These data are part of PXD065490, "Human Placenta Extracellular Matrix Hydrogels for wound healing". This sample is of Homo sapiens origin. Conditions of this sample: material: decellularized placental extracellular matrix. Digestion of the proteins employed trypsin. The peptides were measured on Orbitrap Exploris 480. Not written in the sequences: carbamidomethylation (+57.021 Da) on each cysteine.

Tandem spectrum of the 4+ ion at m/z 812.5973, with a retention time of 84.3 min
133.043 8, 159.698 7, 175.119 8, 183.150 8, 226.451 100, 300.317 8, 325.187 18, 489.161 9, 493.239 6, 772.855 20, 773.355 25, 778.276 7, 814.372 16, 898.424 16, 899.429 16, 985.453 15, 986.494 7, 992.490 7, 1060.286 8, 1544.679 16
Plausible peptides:
1. GTSEDCQPCACPLNIPSNNFSPTCHLDR (prob. 60%)
2. something unlisted (prob. 40%)
Peak annotations: imm(C(cam)) at 133.043, y1 at 175.119, int(PLN) at 325.187, int(PCAC) at 489.161, y8^2 at 493.239, y13^2 at 772.855, y13^2 M+1 at 773.355, b7 at 778.276, y7 at 898.424, y7 M+1 at 899.429, y8 at 985.453, y13 at 1544.679